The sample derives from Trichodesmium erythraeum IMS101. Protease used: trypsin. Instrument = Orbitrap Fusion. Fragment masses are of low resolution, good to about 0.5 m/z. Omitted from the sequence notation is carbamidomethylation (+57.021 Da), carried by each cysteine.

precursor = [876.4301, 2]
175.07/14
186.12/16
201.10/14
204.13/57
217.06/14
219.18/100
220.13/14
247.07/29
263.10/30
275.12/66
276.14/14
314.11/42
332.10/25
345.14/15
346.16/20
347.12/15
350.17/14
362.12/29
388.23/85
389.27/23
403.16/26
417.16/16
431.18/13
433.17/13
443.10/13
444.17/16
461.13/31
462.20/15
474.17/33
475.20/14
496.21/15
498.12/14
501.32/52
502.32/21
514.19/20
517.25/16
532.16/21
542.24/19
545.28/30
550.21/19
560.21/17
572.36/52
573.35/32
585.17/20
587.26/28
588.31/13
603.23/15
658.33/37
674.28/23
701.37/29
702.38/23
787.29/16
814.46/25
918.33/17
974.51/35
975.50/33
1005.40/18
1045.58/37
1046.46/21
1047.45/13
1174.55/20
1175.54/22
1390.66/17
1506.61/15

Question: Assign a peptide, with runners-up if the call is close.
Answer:
1. VFDSEEACLEAILAGK - firm

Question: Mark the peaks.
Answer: [(204.13, "y2"), (275.12, "y3"), (388.23, "y4"), (501.32, "y5"), (572.36, "y6"), (701.37, "y7"), (814.46, "y8"), (974.51, "y9"), (1045.58, "y10"), (1174.55, "y11"), (1390.66, "y13"), (247.07, "b2"), (362.12, "b3"), (186.12, "y2-H2O"), (431.18, "b4-H2O"), (560.21, "b5-H2O"), (219.18, "a2"), (550.21, "a5"), (389.27, "y4 isotope"), (502.32, "y5 isotope"), (1046.46, "y10 isotope")]

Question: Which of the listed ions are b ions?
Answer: b2 and b3.

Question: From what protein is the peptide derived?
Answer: Dihydroxy-acid dehydratase (ilvD, Q11AD1), residues 410 to 425.

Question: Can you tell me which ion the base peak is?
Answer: At m/z 219.18: a2, corresponding to the first 2 residues (VF), charge 1+, minus CO.

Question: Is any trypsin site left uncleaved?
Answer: No missed sites.